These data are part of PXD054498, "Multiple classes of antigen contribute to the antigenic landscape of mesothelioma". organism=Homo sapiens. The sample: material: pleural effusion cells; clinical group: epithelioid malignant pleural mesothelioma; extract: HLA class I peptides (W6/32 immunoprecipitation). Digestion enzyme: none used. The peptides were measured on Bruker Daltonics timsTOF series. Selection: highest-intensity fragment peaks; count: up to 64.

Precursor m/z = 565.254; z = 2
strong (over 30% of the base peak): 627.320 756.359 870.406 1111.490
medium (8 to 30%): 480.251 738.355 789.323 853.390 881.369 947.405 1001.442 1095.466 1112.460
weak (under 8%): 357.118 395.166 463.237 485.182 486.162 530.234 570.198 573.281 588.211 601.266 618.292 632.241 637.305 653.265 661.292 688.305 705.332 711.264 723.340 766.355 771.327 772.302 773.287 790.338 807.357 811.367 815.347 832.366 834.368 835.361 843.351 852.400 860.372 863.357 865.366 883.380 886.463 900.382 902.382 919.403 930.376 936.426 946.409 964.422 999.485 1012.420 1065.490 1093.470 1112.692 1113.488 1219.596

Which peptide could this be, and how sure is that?
QMNEFRASF
ID confidence: 99%

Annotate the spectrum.
480.251: y4; 627.320: y5; 756.359: y6; 870.406: y7; 1001.442: y8; 964.422: b8; 738.355: y6-18; 852.400: y7-18; 357.118: b3-17; 485.182: b4-18; 486.162: b4-17; 632.241: b5-18; 789.323: b6-17; 395.166: b6-17^2; 860.372: b7-17; 946.409: b8-18; 947.405: b8-17; 936.426: a8; 790.338: b6-17 iso1

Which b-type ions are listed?
b8.

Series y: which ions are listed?
y4, y5, y6, y7 and y8.

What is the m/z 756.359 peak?
For m/z 756.359, the assignment is y6: the last 6 residues (EFRASF), charge 1+.